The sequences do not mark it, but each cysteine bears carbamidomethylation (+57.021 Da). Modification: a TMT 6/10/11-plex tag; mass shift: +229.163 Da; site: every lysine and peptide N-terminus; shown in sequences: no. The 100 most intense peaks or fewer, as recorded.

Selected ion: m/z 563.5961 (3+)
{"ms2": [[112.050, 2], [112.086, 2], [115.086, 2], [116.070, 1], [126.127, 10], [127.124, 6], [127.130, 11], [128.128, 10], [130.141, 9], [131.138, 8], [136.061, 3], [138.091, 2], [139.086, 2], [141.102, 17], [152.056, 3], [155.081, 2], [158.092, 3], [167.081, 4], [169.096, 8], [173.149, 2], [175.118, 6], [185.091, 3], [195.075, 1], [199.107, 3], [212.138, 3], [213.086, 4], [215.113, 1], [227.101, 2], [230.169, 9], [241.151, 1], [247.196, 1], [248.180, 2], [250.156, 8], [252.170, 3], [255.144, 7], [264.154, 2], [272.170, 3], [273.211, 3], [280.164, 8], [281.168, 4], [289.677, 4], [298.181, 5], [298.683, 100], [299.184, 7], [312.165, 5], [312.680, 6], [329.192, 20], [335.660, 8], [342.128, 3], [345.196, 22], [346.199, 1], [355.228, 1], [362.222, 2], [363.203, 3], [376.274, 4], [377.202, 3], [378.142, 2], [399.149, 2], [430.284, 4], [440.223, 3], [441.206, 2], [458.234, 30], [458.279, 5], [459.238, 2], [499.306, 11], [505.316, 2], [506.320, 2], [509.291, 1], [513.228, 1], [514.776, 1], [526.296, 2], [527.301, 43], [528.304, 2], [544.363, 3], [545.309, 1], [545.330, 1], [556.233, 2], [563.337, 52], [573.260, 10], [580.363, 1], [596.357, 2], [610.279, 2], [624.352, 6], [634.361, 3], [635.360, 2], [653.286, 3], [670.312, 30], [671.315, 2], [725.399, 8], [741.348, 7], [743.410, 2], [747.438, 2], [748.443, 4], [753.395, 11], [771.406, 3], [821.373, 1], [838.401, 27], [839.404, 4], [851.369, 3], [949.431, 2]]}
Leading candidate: DLS[Phospho]PEPAPDEGPR
How sure: 99%
Theoretical neutral mass: 1687.7657 Da; Precursor error: +0.4 ppm; Cleavages seen: 10 of 12; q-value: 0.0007; Protein's organism: Homo sapiens; Neutral mass: 1687.766 Da
Peaks accounted for:
immonium R-NH3: 112.086
reporter ion: 126.127
reporter ion: 127.124
reporter ion: 127.130
reporter ion: 128.128
reporter ion: 130.141
reporter ion: 131.138
int. PA-CO: 141.102
int. GP: 155.081
y1-NH3: 158.092
int. PA: 169.096
y1: 175.118
int. PD-CO: 185.091
int. PE-CO: 199.107
int. PD: 213.086
int. PE: 227.101
tag ion: 230.169
y2-NH3: 255.144
y2: 272.170
y3-NH3: 312.165
y3: 329.192
y6 2+: 335.660
int. PDE: 342.128
b1: 345.196
b1 iso1: 346.199
int. LS[Phospho]P: 378.142
int. PDEG: 399.149
a2: 430.284
y4-H2O: 440.223
y4-NH3: 441.206
y4: 458.234
b2: 458.279
y4 iso1: 459.238
b3-H3PO4: 527.301
b3-H3PO4 iso1: 528.304
y5-NH3: 556.233
y5: 573.260
b4-H3PO4: 624.352
y6-NH3: 653.286
y6: 670.312
y6 iso1: 671.315
y7: 741.348
b5-H3PO4: 753.395
y8-NH3: 821.373
y8: 838.401
y8 iso1: 839.404
b5: 851.369
y9-H2O: 949.431

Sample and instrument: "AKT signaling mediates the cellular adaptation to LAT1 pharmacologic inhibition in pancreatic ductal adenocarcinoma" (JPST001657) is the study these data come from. Source organism: Homo sapiens. Enzyme used for proteolysis: trypsin. Acquired on Q Exactive.